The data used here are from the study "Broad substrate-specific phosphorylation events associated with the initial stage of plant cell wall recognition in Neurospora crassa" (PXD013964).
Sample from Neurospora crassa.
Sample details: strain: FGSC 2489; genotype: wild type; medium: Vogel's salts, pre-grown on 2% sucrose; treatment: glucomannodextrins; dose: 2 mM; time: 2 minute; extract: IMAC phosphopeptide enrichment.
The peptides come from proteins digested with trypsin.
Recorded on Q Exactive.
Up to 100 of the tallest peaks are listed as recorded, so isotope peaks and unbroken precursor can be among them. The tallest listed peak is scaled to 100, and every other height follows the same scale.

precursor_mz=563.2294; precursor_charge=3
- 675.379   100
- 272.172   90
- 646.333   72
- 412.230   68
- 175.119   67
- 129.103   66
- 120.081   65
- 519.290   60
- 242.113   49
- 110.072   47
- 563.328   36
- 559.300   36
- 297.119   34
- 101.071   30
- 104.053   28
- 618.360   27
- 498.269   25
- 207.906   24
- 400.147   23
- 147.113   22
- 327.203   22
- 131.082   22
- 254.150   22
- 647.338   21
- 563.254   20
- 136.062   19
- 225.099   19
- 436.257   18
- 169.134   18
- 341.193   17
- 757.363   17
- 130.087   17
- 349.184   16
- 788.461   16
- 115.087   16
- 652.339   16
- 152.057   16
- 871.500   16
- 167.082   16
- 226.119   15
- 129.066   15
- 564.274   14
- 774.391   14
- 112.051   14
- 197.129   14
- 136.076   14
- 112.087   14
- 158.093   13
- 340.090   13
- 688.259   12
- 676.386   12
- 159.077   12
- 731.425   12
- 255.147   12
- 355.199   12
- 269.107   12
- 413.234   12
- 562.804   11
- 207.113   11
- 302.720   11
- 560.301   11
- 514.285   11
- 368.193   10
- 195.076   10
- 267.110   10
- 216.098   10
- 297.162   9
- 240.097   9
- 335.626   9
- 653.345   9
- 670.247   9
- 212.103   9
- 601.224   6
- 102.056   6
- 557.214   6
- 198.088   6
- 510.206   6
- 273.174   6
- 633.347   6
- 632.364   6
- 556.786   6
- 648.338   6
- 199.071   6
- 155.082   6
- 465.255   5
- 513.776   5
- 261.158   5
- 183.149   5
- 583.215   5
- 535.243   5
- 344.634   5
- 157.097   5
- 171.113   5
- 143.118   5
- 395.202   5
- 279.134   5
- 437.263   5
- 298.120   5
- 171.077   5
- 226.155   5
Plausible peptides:
- MMHSNSQQSFAS(+79.97)PR (prob. 99%)
Theoretical neutral mass: 1686.6644 Da; Error: +1.2 ppm; Cleavages seen: 6 of 13; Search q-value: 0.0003; Source protein: LsmAD domain-containing protein (NCU05400, Q1K8R9); Species: Neurospora crassa; Neutral mass: 1686.666 Da; Order not shown by the fragments: M1-H3, S4-N5, Q7-F10, A11-S12
Peak identities: immonium Q at 101.071 | immonium M at 104.053 | immonium H at 110.072 | immonium R-NH3 at 112.087 | immonium F at 120.081 | y1-NH3 at 158.093 | y1 at 175.119 | y2-NH3 at 255.147 | y2 at 272.172 | y2 iso1 at 273.174 | b6-H2O²⁺ at 335.626 | y3-H3PO4 at 341.193 | b6²⁺ at 344.634 | b3 at 400.147 | y4-H3PO4 at 412.230 | y4-H3PO4 iso1 at 413.234 | y4 at 510.206 | y5-H3PO4 at 559.300 | y5-H3PO4 iso1 at 560.301 | b5-H2O at 583.215 | b5 at 601.224 | y6-H3PO4 at 646.333 | y6-H3PO4 iso1 at 647.338 | y6-H3PO4 iso2 at 648.338 | b6-H2O at 670.247 | b6 at 688.259 | y7-H3PO4 at 774.391